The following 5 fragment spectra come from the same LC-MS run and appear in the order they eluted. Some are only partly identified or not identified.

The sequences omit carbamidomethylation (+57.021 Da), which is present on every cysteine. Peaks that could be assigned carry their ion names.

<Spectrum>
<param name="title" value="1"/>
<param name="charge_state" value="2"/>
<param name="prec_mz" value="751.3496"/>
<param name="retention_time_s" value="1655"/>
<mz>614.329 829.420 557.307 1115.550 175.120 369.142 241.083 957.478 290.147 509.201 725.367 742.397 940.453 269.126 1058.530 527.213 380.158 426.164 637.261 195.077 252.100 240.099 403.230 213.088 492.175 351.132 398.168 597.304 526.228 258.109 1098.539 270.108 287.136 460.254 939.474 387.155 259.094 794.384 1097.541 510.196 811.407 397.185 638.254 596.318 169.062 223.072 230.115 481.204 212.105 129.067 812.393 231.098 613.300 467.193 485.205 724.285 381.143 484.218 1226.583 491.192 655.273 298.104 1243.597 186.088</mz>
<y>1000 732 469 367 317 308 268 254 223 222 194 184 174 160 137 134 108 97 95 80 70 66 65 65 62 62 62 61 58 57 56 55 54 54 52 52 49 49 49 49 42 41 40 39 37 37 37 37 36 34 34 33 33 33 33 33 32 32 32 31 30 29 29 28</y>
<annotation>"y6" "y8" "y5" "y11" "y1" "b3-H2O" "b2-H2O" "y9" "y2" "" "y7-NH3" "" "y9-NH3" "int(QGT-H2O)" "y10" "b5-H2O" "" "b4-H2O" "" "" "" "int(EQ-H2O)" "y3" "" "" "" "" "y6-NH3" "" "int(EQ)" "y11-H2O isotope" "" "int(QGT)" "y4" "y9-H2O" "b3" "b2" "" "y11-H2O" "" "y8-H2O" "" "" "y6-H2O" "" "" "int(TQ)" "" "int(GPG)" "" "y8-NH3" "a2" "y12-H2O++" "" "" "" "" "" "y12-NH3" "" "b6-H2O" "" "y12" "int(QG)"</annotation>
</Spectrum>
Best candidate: EEQGTQSQGPGLDR
Chance of being right: 99%

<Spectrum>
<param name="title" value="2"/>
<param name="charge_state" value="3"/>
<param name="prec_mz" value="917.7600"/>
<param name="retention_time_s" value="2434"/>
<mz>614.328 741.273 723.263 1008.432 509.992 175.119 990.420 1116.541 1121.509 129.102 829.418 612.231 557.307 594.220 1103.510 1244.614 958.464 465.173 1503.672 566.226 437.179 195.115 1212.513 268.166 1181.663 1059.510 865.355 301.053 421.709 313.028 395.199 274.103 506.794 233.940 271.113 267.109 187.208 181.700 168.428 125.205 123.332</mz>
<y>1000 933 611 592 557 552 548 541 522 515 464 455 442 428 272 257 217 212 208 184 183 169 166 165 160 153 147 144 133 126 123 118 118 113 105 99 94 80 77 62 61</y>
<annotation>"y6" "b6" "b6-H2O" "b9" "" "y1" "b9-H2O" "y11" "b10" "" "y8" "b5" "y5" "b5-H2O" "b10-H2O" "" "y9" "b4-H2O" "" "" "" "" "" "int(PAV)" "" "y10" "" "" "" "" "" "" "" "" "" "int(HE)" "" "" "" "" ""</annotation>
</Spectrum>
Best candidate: ETDHEEPAVLKEEQGTQ[+0.9840]SQGPGLDR
Chance of being right: 90%

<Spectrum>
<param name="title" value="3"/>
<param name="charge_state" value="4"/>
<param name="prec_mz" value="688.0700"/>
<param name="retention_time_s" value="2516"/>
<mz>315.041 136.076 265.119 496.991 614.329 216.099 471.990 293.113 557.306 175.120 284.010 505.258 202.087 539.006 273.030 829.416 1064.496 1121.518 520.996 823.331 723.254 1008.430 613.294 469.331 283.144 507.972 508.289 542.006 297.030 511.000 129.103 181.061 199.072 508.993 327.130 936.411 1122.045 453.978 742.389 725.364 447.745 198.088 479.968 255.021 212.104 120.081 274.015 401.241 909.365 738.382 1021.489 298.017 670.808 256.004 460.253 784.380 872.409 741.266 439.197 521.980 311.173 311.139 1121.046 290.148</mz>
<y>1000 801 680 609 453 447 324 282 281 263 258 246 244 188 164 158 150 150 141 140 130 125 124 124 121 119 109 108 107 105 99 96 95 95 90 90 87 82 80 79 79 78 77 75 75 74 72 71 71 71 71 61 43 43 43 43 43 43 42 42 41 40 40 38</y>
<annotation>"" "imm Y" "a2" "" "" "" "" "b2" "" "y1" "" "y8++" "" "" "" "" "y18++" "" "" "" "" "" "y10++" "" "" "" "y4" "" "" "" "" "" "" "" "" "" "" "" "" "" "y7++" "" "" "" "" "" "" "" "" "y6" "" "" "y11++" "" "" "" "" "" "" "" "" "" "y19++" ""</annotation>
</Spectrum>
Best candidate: YESQLSTNEEKVDTDDRTEGYLR as its M+1 isotope
Chance of being right: 50%
Not ruled out: YESQ[+0.9840]LSTNEEKVDTDDRTEGYLR (30%); YESQLSTN[+0.9840]EEKVDTDDRTEGYLR (5%)

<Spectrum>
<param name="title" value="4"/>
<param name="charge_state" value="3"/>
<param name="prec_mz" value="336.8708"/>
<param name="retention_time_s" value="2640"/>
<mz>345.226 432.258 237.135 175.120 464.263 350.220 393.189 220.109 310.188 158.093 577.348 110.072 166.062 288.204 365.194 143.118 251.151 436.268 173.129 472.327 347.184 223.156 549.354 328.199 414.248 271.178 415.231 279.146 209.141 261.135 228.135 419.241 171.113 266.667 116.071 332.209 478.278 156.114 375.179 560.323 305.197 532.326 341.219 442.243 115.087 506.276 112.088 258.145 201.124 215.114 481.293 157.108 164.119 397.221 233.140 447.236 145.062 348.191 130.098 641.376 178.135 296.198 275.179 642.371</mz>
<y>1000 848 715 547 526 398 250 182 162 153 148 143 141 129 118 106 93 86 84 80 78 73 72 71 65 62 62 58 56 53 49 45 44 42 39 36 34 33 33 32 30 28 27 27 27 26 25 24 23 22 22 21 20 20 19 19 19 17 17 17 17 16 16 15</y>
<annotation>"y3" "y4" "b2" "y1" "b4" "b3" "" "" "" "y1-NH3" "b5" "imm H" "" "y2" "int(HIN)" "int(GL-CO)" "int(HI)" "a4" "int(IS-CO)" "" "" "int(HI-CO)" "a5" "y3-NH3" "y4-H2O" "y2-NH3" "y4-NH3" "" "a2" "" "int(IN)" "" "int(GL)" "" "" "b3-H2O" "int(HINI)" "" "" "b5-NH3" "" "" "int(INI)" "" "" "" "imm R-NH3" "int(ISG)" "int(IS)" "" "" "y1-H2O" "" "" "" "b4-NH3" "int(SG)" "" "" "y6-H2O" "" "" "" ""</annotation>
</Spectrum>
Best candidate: VHINISGLR
Chance of being right: 99%

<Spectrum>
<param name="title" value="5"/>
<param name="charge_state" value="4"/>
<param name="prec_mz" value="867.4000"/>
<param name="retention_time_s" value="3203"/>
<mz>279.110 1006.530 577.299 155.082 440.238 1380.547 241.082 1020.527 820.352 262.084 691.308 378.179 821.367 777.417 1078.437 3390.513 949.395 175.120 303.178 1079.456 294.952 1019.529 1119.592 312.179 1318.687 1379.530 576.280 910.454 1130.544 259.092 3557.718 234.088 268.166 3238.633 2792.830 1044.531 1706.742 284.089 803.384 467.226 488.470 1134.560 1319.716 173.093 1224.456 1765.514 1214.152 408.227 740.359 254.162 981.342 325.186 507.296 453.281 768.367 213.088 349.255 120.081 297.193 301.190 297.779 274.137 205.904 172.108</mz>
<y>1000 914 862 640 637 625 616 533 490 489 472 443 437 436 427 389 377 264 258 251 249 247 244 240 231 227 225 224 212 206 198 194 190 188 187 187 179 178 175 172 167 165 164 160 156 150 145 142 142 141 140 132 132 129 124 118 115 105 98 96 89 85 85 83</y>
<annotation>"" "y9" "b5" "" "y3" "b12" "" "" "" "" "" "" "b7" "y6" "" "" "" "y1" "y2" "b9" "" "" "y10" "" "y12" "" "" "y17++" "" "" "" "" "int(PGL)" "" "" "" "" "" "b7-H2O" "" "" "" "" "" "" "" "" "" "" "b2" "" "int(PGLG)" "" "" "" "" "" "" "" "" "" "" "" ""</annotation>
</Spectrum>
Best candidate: RPPPEDEEEEGDPGLGTVEDQALGTASLHHQR
Chance of being right: 90%

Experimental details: The sample was obtained from Homo sapiens. Cleavage enzyme: trypsin. Ion dissociation was performed by HCD.